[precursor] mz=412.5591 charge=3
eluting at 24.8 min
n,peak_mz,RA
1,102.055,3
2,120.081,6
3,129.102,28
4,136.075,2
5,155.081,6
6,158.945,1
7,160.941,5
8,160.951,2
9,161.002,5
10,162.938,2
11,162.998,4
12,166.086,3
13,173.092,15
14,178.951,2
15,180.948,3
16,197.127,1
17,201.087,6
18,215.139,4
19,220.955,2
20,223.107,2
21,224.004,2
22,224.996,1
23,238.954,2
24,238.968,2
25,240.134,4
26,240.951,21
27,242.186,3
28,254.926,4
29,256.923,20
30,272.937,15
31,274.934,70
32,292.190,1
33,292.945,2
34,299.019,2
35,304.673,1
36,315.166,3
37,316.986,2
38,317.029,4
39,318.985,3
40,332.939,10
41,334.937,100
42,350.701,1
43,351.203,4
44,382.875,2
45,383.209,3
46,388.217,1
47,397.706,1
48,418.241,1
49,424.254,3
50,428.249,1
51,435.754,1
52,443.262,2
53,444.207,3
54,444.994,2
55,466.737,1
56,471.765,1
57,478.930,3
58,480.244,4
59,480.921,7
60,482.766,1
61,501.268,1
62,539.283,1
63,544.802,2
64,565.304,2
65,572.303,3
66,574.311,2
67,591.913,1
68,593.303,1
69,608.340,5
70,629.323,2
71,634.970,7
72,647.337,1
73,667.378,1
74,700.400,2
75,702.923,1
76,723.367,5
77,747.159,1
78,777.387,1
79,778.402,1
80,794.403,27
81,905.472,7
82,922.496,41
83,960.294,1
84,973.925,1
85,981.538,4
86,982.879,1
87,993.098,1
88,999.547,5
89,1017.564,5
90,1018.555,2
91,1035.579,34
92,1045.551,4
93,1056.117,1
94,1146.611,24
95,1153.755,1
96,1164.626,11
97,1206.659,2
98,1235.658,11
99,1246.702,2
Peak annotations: 102.055 imm(E), 120.081 imm(F), 166.086 y1, 173.092 a2, 201.087 b2, 223.107 y2, 304.673 y5²⁺, 315.166 internal KAD, 351.203 y3, 397.706 y7²⁺, 424.254 b4-H2O, 428.249 internal IKAD, 443.262 internal KADK, 444.207 internal ADKE, 480.244 y4, 501.268 internal DKEK, 608.340 y5, 723.367 y6, 794.403 y7, 905.472 y8-NH3, 922.496 y8, 1017.564 y9-H2O, 1018.555 y9-NH3, 1035.579 y9, 1146.611 y10-H2O, 1164.626 y10, 1235.658 precursor
Top candidate: AEIKADKEKGF [firm, 99%]
Modifications: none
Explained intensity: 36%
Bonds covered: 10 of 10
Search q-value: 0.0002
From protein: WD repeat-containing protein 91 (WDR91, A4D1P6)
Residues: 30-40
Organism: Homo sapiens

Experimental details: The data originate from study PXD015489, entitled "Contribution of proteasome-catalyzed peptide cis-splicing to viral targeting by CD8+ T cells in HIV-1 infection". Species of origin: Homo sapiens. Sample conditions: strain: C8166; material: T cell line cells; treatment: HIV-1 IIIB infection; extract: HLA class I-bound peptides (W6/32 immunoprecipitation). No enzymatic digestion preceded the measurement of these peptides. Which instrument? Orbitrap Fusion Lumos.